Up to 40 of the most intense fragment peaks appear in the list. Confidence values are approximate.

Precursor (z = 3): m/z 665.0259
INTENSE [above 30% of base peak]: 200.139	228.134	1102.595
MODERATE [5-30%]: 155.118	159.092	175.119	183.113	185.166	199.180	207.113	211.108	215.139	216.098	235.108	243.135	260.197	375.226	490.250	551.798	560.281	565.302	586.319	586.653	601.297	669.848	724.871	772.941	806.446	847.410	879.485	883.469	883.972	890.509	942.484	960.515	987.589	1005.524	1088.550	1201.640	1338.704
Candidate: NLSVLQHLQLEDLDDLK, probability 0.99
Theoretical neutral mass: 1992.0528 Da
Precursor error: +1.6 ppm
Intensity explained: 51%
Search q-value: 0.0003
Measured neutral mass: 1992.056 Da
Order taken from the database: N1-L2, S3-Q6, Q9-L10, E11-L13, L16-K17
Ions assigned: 200.139 [a2], 211.108 [b2-NH3], 215.139 [internal LE-CO], 228.134 [b2], 243.135 [internal LE], 260.197 [y2], 375.226 [y3], 490.250 [y4], 586.319 [y5-NH3], 669.848 [y11²⁺], 724.871 [y12-H2O²⁺], 847.410 [y7], 883.469 [y15²⁺], 883.972 [y15²⁺ isotope], 942.484 [y8-H2O], 1088.550 [y9], 1201.640 [y10], 1338.704 [y11]

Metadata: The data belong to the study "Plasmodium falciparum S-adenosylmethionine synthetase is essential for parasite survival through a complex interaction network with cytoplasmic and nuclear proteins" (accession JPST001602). Sample conditions: organism: Plasmodium falciparum; strain: NF54; extract: streptavidin pull-down of biotinylated proteins; method: nanoLC-MS/MS Orbitrap Exploris 480 DDA positive mode. The protease used was trypsin. The experiment used HCD for fragmentation.